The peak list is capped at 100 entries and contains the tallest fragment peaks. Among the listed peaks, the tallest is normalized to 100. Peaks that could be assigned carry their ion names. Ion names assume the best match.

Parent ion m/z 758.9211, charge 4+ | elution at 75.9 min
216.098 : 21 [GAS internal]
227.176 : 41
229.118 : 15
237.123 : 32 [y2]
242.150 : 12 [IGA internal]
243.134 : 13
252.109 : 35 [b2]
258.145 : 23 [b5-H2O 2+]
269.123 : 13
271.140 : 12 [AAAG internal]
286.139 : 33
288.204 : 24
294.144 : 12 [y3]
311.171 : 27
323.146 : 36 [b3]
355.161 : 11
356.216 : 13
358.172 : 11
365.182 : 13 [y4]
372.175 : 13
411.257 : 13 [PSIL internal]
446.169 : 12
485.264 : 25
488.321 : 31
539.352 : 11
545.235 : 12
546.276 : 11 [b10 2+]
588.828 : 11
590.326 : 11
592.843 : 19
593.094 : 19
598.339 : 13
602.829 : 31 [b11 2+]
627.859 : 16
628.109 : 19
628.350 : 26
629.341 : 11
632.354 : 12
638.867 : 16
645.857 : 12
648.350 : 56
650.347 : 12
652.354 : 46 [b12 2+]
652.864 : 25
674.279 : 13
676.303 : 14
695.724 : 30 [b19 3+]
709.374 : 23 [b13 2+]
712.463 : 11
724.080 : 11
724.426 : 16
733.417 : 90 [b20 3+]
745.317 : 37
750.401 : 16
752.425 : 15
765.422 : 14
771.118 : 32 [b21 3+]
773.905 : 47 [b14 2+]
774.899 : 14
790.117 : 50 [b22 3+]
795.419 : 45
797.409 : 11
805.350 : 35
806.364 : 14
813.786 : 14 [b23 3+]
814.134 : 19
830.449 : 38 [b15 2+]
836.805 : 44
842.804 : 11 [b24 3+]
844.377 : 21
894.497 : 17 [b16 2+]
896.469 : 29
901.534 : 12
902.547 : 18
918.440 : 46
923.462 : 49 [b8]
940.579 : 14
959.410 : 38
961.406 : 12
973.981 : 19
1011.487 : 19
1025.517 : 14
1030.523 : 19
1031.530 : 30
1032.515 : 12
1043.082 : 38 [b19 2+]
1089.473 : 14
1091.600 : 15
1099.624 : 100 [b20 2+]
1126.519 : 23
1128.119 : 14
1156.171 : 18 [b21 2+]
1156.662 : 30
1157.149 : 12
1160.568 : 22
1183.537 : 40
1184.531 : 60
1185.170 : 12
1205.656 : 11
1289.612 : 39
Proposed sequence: NHAPIKDFPAIVNEIKPSILIGASAAAGAF
Certainty: firm
PTMs: none
Monoisotopic mass: 3031.6495 Da
Matched intensity: 36%
Cleavages seen: 19 of 29
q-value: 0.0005
Organism: Psylliodes chrysocephalus
Neutral mass: 3031.655 Da
Cleavage: one end was not made by the enzyme
Residues the ladder does not order: N1-H2, P4-F8, P9-A10, P17-I19, A29-F30

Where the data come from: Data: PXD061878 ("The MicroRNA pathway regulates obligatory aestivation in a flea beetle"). The material is from Psylliodes chrysocephalus. Experimental condition: material: whole body, adult females (pool of 4). Enzyme: trypsin. Setup: Q Exactive, HCD.